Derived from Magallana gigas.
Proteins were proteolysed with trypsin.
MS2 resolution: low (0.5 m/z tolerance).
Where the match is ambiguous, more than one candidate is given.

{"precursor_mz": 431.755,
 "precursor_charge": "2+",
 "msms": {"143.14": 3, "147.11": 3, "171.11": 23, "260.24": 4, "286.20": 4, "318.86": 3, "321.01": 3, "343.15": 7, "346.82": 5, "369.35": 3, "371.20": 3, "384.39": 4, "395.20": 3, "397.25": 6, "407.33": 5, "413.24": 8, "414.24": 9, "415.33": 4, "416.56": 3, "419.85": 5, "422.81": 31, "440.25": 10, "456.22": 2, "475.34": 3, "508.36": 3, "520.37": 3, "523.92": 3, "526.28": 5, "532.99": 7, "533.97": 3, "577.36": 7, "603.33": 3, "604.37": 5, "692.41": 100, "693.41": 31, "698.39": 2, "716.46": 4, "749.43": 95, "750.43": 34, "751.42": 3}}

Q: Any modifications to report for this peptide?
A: No reportable modification.

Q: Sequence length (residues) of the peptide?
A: Residue count: 8.

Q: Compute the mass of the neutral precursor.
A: Subtract 1.00728 from the m/z and multiply the result by 2: 861.495 Da.

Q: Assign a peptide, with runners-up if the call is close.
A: LGDGLFIK
Certainty: 99%

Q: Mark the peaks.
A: 692.41 (y6) | 749.43 (y7) | 750.43 (y7 iso1) | 693.41 (y6 iso1) | 422.81 (prec-18(2+)) | 171.11 (b2) | 343.15 (b4) | 577.36 (y5) | 346.82 (y6(2+)) | 407.33 (y3) | 716.46 (b7) | 260.24 (y2) | 286.20 (b3) | 143.14 (a2) | 603.33 (b6) | 147.11 (y1) | 520.37 (y4) | 456.22 (b5) | 698.39 (b7-18)

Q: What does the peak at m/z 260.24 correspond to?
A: m/z 260.24 represents y2, namely the last 2 residues (IK), charge 1+.

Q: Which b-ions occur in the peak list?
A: b2, b3, b4, b5, b6 and b7.

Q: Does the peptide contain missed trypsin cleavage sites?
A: No.